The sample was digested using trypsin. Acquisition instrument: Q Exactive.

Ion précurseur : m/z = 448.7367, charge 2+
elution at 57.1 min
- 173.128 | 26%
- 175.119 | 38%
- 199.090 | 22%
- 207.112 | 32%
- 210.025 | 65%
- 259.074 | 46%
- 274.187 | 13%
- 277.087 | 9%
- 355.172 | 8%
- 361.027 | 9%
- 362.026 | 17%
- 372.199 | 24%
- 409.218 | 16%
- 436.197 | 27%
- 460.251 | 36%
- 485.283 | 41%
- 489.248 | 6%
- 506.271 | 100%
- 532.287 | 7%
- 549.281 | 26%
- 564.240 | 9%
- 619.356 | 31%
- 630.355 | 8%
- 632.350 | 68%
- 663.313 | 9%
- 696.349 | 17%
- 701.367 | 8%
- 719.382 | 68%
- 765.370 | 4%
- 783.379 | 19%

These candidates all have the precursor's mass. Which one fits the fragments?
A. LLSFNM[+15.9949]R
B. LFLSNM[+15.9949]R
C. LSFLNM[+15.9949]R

LSFLNM[+15.9949]R (C).

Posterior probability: 99%
Peaks accounted for: 632.350 y5-CH4SO | 719.382 y6-CH4SO | 485.283 y4-CH4SO | 175.119 y1 | 436.197 y3 | 549.281 y4 | 173.128 a2 | 372.199 y3-CH4SO | 783.379 y6 | 696.349 y5 | 765.370 y6-H2O